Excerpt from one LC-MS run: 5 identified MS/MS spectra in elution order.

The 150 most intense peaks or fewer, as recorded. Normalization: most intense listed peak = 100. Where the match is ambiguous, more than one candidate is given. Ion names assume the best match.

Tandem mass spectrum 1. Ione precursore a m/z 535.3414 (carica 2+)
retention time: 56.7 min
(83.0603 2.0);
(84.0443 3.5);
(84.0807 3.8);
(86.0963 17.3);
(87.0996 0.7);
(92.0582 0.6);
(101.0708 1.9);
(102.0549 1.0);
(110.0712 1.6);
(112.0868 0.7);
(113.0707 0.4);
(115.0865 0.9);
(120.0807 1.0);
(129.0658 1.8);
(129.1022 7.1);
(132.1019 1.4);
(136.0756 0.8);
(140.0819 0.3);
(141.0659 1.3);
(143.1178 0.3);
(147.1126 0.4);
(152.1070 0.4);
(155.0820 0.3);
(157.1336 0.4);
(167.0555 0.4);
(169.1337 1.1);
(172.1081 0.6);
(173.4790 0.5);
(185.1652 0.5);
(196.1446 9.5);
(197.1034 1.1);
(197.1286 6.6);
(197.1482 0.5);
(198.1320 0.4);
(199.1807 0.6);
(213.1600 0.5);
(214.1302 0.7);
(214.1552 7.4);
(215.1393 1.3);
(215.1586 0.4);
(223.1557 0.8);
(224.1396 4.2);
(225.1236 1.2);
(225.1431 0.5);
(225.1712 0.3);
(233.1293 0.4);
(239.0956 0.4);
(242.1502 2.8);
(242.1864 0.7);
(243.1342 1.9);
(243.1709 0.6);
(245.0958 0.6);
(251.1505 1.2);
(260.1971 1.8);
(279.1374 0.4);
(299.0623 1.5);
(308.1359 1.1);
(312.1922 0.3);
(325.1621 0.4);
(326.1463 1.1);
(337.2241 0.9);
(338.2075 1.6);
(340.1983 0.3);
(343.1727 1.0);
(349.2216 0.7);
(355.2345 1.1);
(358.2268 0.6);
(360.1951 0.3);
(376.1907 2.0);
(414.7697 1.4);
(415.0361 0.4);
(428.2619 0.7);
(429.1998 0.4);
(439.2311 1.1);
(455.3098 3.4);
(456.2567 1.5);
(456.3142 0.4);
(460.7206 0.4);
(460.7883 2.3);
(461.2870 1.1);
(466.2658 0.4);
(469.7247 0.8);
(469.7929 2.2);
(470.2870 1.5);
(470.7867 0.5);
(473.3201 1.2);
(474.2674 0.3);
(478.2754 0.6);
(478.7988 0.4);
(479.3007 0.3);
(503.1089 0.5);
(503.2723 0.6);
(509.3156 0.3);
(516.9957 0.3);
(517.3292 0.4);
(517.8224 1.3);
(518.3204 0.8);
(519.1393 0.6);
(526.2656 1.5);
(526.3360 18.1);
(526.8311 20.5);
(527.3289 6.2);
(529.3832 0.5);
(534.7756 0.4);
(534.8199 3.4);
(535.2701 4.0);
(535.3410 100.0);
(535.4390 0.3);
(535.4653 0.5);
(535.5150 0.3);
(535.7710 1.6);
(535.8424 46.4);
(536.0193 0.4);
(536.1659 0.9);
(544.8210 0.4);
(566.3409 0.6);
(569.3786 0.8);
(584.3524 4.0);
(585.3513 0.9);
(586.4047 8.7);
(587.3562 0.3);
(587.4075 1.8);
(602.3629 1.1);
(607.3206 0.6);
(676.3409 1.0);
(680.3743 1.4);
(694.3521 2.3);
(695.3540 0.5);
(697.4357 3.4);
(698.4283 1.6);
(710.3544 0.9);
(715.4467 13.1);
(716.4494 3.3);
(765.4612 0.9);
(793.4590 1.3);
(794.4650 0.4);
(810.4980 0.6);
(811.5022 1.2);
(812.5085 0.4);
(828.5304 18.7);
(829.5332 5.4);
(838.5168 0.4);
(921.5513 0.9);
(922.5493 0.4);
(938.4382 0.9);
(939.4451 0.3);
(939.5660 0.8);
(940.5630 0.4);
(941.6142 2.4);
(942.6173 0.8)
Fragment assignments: Imm-E-H2O (84.0443); Imm-K-NH3 (84.0807); Imm-L/I (86.0963); Imm-L/I iso1 (87.0996); a1 (101.0708); Imm-E (102.0549); Imm-R-NH3 (112.0868); y1 (132.1019); int(GR) (214.1302); a2 (214.1552); int(LE-CO) (215.1393); a2 iso1 (215.1586); b2-H2O (224.1396); b2-NH3 (225.1236); b2-H2O iso1 (225.1431); b2 (242.1502); y2-H2O (242.1864); int(LE) (243.1342); y2-NH3 (243.1709); y2 (260.1971); int(EGR-H2O) (325.1621); b3-H2O (337.2241); b3-NH3 (338.2075); b6-H2O++ (340.1983); int(EGR) (343.1727); y6-H2O++ (349.2216); b3 (355.2345); y6++ (358.2268); y7++ (414.7697); int(GRIK) (455.3098); int(LEGR) (456.2567); int(GRIK) iso1 (456.3142); b8-H2O++ (460.7883); b8-H2O++ iso1 (461.2870); b4-H2O (466.2658); b8++ (469.7929); precursor-H2O++ (526.3360); precursor-NH3++ (526.8311); precursor-NH3++ iso1 (527.3289); y4 (529.3832); precursor++ (535.3410); y5-NH3 (569.3786); y5 (586.4047); y5 iso1 (587.4075); b6-NH3 (680.3743); y6-H2O (697.4357); y6 (715.4467); y6 iso1 (716.4494); b7-NH3 (793.4590); b7-NH3 iso1 (794.4650); y7-NH3 (811.5022); y7-NH3 iso1 (812.5085); y7 (828.5304); y7 iso1 (829.5332); b8-NH3 (921.5513); b8-NH3 iso1 (922.5493); y8 (941.6142); y8 iso1 (942.6173)
Likeliest peptide: QLLEGRIKL
Match confidence: almost certain, 99%
Other possibilities: -
Modifications: none
Share of listed intensity explained: 66%
Order not shown by the fragments: R6-I7
Apparently also in the isolation window: HLLNESPM[+15.9949]L (2+), giving b2 (251.1505); y2 (279.1374); y3 (376.1907); b4 (478.2754); b5 (607.3206); b6 (694.3521); b8 (938.4382)

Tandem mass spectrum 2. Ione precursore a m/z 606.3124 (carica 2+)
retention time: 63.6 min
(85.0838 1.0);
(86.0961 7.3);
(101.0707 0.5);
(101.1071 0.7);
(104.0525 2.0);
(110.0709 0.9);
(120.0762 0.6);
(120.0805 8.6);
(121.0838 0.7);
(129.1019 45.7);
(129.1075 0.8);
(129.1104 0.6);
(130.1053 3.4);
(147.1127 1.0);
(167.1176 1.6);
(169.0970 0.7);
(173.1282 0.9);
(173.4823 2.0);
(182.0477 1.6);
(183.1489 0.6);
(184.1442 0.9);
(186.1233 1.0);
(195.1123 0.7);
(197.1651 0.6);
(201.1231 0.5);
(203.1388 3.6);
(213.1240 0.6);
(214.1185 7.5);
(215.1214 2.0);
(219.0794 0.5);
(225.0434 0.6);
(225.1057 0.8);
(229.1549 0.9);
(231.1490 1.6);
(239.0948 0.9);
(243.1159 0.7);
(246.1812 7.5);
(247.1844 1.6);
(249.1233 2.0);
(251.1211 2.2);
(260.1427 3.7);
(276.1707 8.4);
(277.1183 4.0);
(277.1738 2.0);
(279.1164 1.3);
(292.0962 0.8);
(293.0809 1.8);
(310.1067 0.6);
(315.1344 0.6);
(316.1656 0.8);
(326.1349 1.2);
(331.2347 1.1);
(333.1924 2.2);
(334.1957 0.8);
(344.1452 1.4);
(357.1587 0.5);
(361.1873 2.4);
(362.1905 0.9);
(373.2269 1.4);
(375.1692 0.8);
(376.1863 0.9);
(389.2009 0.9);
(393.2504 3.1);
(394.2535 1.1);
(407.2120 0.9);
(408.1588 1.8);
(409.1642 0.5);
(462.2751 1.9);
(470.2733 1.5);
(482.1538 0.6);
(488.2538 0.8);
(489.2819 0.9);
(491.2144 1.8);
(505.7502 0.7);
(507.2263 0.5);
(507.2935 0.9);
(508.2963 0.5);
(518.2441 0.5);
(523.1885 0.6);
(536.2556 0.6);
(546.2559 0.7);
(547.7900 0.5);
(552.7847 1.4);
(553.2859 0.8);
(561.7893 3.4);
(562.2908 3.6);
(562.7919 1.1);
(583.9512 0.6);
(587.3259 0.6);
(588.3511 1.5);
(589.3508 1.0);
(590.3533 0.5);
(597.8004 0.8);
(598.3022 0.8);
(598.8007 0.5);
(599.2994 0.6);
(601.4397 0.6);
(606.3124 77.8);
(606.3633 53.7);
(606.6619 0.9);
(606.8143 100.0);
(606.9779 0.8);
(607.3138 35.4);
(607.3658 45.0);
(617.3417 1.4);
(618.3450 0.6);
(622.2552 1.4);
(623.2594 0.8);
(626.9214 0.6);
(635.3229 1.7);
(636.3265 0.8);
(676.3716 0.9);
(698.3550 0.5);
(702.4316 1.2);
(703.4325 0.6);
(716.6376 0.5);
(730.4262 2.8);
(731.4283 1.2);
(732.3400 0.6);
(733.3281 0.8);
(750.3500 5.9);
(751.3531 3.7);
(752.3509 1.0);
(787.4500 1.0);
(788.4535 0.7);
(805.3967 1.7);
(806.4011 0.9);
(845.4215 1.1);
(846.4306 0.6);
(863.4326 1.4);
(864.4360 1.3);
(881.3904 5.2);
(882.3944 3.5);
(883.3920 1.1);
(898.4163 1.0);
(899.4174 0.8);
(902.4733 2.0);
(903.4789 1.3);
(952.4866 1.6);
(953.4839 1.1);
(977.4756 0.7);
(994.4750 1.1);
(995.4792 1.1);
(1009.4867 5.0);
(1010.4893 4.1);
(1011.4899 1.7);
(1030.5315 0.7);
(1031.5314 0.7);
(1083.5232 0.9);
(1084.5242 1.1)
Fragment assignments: Imm-L/I (86.0961); a1 (101.1071); Imm-M (104.0525); Imm-F (120.0805); Imm-F iso1 (121.0838); y2 (203.1388); b2-NH3 (243.1159); b2 (260.1427); int(EVD-H2O) (326.1349); y3 (331.2347); int(EVD) (344.1452); int(MKI) (373.2269); int(DMK) (375.1692); int(FEV) (376.1863); b3-H2O (389.2009); b3 (407.2120); int(MFE) (408.1588); int(MFE) iso1 (409.1642); y4 (462.2751); int(DMKI) (488.2538); int(FEVD) (491.2144); int(MFEV) (507.2263); b4-H2O (518.2441); b4 (536.2556); b9-H2O++ (552.7847); b9-H2O++ iso1 (553.2859); b9++ (561.7893); b9++ iso1 (562.2908); b9++ iso2 (562.7919); precursor-NH3++ (597.8004); precursor-NH3++ iso1 (598.3022); precursor-NH3++ iso2 (598.8007); precursor-NH3++ iso3 (599.2994); precursor++ (606.3124); precursor++ iso1 (606.8143); precursor++ iso2 (607.3138); b5 (635.3229); b5 iso1 (636.3265); y6 (676.3716); b6-H2O (732.3400); b6-NH3 (733.3281); b6 (750.3500); b6 iso1 (751.3531); b6 iso2 (752.3509); b7 (881.3904); b7 iso1 (882.3944); b7 iso2 (883.3920); y8 (952.4866); y8 iso1 (953.4839); b8 (1009.4867); b8 iso1 (1010.4893); b8 iso2 (1011.4899); y9 (1083.5232); y9 iso1 (1084.5242)
Likeliest peptide: KMFEVDMKIA
Match confidence: almost certain, 99%
Other possibilities: -
Modifications: none
Share of listed intensity explained: 54%
Order not shown by the fragments: none

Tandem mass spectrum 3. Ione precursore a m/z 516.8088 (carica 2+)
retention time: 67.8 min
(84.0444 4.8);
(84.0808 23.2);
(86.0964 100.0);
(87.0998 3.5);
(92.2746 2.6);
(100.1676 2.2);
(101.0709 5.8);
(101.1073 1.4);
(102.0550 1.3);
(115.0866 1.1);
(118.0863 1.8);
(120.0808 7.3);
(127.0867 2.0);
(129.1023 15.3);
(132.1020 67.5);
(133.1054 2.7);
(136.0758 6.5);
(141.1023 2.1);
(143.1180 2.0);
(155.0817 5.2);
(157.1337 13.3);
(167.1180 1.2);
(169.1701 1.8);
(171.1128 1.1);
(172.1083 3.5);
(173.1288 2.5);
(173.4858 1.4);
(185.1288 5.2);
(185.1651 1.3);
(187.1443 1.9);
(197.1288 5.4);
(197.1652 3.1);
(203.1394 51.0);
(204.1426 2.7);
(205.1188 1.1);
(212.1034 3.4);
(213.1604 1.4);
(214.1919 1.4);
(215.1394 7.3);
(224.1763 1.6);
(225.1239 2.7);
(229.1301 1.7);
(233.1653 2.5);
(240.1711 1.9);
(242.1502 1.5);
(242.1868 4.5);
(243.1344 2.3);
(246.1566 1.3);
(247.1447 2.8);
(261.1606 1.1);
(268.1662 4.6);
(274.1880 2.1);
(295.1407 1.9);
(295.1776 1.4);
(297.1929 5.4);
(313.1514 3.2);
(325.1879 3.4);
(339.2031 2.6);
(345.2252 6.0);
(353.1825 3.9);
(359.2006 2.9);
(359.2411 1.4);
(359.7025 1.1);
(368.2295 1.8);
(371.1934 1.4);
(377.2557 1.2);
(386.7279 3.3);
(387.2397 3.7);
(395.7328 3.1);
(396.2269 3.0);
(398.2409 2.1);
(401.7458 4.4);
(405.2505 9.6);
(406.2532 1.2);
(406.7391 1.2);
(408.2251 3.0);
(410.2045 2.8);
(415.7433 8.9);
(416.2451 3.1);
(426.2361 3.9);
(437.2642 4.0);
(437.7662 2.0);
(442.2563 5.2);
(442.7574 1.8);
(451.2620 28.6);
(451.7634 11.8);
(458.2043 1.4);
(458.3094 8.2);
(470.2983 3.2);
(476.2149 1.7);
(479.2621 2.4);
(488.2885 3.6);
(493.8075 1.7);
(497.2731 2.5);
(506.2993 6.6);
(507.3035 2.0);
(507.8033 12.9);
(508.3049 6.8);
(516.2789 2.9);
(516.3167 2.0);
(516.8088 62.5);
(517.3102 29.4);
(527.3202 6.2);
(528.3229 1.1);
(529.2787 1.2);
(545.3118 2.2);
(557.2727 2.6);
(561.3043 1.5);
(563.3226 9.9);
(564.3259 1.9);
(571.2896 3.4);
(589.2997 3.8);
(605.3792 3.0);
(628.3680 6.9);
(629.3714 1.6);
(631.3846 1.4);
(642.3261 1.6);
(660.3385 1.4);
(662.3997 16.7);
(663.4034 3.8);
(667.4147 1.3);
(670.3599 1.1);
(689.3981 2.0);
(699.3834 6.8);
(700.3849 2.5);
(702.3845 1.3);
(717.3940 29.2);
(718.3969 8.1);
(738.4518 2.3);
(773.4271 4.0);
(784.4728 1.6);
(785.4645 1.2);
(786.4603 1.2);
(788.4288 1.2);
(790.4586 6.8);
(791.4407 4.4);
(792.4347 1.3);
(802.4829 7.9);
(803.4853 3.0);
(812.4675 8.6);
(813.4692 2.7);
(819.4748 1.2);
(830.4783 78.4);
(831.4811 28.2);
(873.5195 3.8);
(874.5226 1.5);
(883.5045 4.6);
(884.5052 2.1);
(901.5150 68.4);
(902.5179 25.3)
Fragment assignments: Imm-K-NH3 (84.0808); Imm-L/I (86.0964); Imm-L/I iso1 (87.0998); a1 (101.1073); int(GP-CO) (127.0867); y1 (132.1020); y1 iso1 (133.1054); Imm-Y (136.0758); int(GL-CO) (143.1180); int(GP) (155.0817); int(GL) (171.1128); y2-H2O (185.1288); y2 (203.1394); y2 iso1 (204.1426); int(GPG) (212.1034); a2 (214.1919); b2-H2O (224.1763); int(GLA) (242.1502); b2 (242.1868); int(PGL) (268.1662); int(TGPG) (313.1514); int(GPGL) (325.1879); int(PGLA) (339.2031); b7++ (359.2006); b7++ iso1 (359.7025); a3 (377.2557); b3-H2O (387.2397); b3 (405.2505); b3 iso1 (406.2532); b8-H2O++ (406.7391); b8++ (415.7433); b8++ iso1 (416.2451); b9-H2O++ (442.2563); b9-H2O++ iso1 (442.7574); b9++ (451.2620); b9++ iso1 (451.7634); y5 (470.2983); b4-H2O (488.2885); b4 (506.2993); b4 iso1 (507.3035); precursor-H2O++ (507.8033); precursor-H2O++ iso1 (508.3049); precursor++ (516.8088); precursor++ iso1 (517.3102); y6 (527.3202); y6 iso1 (528.3229); b5-H2O (545.3118); b5 (563.3226); b5 iso1 (564.3259); y7 (628.3680); y7 iso1 (629.3714); a7 (689.3981); b7-H2O (699.3834); b7-H2O iso1 (700.3849); b7 (717.3940); b7 iso1 (718.3969); y8-H2O (773.4271); a8 (802.4829); a8 iso1 (803.4853); b8-H2O (812.4675); b8-H2O iso1 (813.4692); b8 (830.4783); b8 iso1 (831.4811); a9 (873.5195); a9 iso1 (874.5226); b9-H2O (883.5045); b9-H2O iso1 (884.5052); b9 (901.5150); b9 iso1 (902.5179)
Likeliest peptide: KLYTGPGLAI
Match confidence: almost certain, 99%
Other possibilities: -
Modifications: none
Share of listed intensity explained: 77%
Order not shown by the fragments: K1-L2, P6-G7
Apparently also in the isolation window: ELQGFIARV (2+), giving y1 (118.0863); b2 (243.1344); y2 (274.1880); y3 (345.2252); b3 (371.1934); y4 (458.3094); y5 (605.3792); y6 (662.3997); y7 (790.4586)

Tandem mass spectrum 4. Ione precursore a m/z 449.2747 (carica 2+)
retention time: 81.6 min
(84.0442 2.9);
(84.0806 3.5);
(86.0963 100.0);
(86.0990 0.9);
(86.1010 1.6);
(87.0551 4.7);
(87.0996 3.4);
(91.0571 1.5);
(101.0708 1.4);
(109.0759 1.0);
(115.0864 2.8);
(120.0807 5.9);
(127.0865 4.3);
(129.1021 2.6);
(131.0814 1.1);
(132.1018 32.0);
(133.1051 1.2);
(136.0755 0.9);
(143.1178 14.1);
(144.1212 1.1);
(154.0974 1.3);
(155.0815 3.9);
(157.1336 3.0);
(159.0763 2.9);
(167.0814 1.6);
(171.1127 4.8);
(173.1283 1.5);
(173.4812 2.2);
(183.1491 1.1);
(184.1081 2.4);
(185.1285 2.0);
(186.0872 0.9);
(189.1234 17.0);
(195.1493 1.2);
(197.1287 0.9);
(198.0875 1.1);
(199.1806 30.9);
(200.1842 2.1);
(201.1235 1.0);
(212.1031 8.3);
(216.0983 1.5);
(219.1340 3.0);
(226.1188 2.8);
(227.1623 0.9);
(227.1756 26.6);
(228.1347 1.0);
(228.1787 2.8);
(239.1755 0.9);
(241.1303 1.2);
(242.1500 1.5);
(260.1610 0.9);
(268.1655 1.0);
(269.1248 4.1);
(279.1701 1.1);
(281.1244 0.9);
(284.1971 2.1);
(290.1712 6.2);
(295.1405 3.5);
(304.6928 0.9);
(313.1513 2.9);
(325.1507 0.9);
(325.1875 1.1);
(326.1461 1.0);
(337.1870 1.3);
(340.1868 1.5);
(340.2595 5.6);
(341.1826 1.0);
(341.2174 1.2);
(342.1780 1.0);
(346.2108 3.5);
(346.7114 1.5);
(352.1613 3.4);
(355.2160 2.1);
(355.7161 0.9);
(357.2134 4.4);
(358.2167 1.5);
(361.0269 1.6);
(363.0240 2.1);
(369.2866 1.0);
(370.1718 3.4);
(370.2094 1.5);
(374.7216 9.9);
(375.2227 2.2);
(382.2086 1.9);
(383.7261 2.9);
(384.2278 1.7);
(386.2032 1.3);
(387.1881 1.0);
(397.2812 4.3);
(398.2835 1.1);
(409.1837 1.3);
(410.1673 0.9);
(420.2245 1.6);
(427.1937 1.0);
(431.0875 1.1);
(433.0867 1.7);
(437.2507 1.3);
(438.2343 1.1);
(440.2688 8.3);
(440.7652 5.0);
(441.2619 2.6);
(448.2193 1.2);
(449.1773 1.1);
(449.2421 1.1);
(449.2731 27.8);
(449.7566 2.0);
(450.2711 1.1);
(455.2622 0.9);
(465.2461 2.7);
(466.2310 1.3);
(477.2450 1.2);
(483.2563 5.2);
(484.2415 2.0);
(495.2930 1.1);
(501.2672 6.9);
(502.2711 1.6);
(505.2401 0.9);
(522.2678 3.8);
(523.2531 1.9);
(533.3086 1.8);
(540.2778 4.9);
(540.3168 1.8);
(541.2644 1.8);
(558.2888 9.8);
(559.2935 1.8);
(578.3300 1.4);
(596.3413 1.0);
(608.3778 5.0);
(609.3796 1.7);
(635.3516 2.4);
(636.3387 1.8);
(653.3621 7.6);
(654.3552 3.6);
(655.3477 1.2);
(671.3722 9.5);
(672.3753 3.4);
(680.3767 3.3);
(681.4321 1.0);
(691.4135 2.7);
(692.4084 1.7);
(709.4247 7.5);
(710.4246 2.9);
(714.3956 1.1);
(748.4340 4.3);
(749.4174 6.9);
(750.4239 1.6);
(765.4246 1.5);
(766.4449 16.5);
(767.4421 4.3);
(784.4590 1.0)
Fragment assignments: Imm-L/I (86.0963); Imm-N (87.0551); int(GP-CO) (127.0865); int(TG-CO) (131.0814); y1 (132.1018); y1 iso1 (133.1051); int(GP) (155.0815); int(TG) (159.0763); y2-H2O (171.1127); int(PN-CO) (184.1081); y2 (189.1234); int(NT-H2O) (198.0875); a2 (199.1806); a2 iso1 (200.1842); int(PN) (212.1031); int(NT) (216.0983); b2 (227.1756); b2 iso1 (228.1787); int(LGP) (268.1655); int(GPN) (269.1248); int(LLG) (284.1971); y3 (290.1712); int(PNT-H2O) (295.1405); int(PNT) (313.1513); b3 (340.2595); a4 (369.2866); int(GPNT) (370.1718); int(LGPN) (382.2086); y4-H2O (386.2032); y4-NH3 (387.1881); b4 (397.2812); b4 iso1 (398.2835); precursor-H2O++ (440.2688); precursor++ (449.2731); y5-H2O (483.2563); y5-NH3 (484.2415); y5 (501.2672); y5 iso1 (502.2711); y6-H2O (540.2778); y6-NH3 (541.2644); y6 (558.2888); y6 iso1 (559.2935); b6 (608.3778); b6 iso1 (609.3796); y7-H2O (653.3621); y7 (671.3722); y7 iso1 (672.3753); a7 (681.4321); b7-H2O (691.4135); b7 (709.4247); b7 iso1 (710.4246); b8-H2O (748.4340); b8-NH3 (749.4174); b8-NH3 iso1 (750.4239); b8 (766.4449); b8 iso1 (767.4421); y8 (784.4590)
Likeliest peptide: ILLGPNTGL
Match confidence: almost certain, 99%
Other possibilities: -
Modifications: none
Share of listed intensity explained: 70%
Order not shown by the fragments: P5-N6

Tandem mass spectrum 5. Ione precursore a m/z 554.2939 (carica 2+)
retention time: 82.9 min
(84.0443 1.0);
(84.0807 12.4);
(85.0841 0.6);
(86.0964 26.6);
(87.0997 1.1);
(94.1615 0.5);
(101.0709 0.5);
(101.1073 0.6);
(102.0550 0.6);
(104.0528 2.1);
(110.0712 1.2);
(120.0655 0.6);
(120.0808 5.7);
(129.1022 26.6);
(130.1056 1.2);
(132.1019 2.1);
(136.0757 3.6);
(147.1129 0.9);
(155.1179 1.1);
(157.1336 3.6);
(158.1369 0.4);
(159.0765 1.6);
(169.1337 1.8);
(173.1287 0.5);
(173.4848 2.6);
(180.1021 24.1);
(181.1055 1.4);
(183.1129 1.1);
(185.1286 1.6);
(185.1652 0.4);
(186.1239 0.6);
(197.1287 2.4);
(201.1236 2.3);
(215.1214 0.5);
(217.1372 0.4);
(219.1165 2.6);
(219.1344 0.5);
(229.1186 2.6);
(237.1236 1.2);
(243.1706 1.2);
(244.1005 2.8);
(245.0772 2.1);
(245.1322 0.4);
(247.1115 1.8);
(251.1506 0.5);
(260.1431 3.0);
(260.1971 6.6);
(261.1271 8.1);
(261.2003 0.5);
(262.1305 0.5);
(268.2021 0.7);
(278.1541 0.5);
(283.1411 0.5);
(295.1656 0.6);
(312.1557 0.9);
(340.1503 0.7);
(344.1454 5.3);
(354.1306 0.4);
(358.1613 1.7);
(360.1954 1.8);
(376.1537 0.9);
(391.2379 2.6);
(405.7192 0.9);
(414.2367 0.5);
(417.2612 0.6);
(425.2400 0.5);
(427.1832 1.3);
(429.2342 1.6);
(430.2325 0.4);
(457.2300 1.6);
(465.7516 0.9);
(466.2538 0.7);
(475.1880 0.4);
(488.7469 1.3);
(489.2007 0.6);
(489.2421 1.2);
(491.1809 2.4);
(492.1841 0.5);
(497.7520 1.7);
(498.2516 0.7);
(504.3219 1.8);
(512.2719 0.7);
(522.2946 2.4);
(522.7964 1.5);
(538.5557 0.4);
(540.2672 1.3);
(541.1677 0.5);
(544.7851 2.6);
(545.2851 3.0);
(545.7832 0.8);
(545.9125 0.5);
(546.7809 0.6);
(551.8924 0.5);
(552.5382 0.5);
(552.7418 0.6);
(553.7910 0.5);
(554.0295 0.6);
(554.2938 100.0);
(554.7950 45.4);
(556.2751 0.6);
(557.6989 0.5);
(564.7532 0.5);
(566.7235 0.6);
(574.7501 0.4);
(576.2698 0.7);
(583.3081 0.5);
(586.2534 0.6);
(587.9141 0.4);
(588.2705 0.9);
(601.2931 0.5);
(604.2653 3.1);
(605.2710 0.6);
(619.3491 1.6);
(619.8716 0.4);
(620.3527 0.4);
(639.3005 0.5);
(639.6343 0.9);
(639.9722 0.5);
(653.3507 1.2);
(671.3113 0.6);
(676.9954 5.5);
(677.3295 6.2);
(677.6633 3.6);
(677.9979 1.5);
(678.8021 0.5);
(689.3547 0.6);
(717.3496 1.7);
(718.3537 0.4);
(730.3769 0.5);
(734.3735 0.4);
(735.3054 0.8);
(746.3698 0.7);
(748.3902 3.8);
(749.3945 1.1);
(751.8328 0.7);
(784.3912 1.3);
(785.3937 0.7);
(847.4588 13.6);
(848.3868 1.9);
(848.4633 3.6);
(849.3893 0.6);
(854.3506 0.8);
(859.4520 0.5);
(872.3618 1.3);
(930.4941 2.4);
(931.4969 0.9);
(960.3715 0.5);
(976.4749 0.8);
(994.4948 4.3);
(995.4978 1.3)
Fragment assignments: Imm-E-H2O (84.0443); Imm-K-NH3 (84.0807); Imm-K-NH3 iso1 (85.0841); Imm-L/I (86.0964); Imm-L/I iso1 (87.0997); Imm-K (101.1073); Imm-E (102.0550); Imm-M (104.0528); y1 (132.1019); b2-CH4SO (197.1287); y2-NH3 (243.1706); y2 (260.1971); b2 (261.1271); y2 iso1 (261.2003); b2 iso1 (262.1305); int(EDI-H2O) (340.1503); int(VED) (344.1454); int(EDI) (358.1613); b3 (360.1954); int(M[+15.9949]VE) (376.1537); y3 (391.2379); b4-CH4SO (425.2400); int(VEDI) (457.2300); y8-CH4SO++ (465.7516); y8-CH4SO++ iso1 (466.2538); b8++ (488.7469); int(EDIM) (489.2007); b4 (489.2421); int(M[+15.9949]VED) (491.1809); int(M[+15.9949]VED) iso1 (492.1841); y8++ (497.7520); y8++ iso1 (498.2516); y4 (504.3219); precursor-CH4SO++ (522.2946); precursor-CH4SO++ iso1 (522.7964); b5-CH4SO (540.2672); precursor-H2O++ (545.2851); precursor-H2O++ iso1 (545.7832); precursor++ (554.2938); precursor++ iso1 (554.7950); a5 (576.2698); b5-H2O (586.2534); b5 (604.2653); b5 iso1 (605.2710); y5 (619.3491); y5 iso1 (620.3527); b6-CH4SO (653.3507); a6 (689.3547); b6 (717.3496); b6 iso1 (718.3537); y6-H2O (730.3769); y6 (748.3902); y6 iso1 (749.3945); b7-CH4SO (784.3912); b7-CH4SO iso1 (785.3937); y7 (847.4588); b7 (848.3868); y7 iso1 (848.4633); b7 iso1 (849.3893); y8-CH4SO (930.4941); y8-CH4SO iso1 (931.4969); y8 (994.4948); y8 iso1 (995.4978)
Likeliest peptide: IM[+15.9949]VEDIMKL
Match confidence: almost certain, 99%
Other possibilities: -
Modifications: oxidation on M2
Share of listed intensity explained: 66%
Order not shown by the fragments: none

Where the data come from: Sample species: Homo sapiens. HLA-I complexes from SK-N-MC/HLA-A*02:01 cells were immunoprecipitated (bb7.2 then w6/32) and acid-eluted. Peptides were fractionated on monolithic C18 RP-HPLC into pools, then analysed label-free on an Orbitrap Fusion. Sample conditions: run type: fraction series; strain: SK-N-MC expressing HLA-A*02:01; material: cells; health: Ewing sarcoma; treatment: interferon gamma; dose: 100 IU/mL; time: 24 h; extract: HLA class I peptides (bb7.2 immunoprecipitation); fraction: 3. No digest: the peptides were measured without adding a protease. Data were collected with HCD fragmentation on Orbitrap Fusion.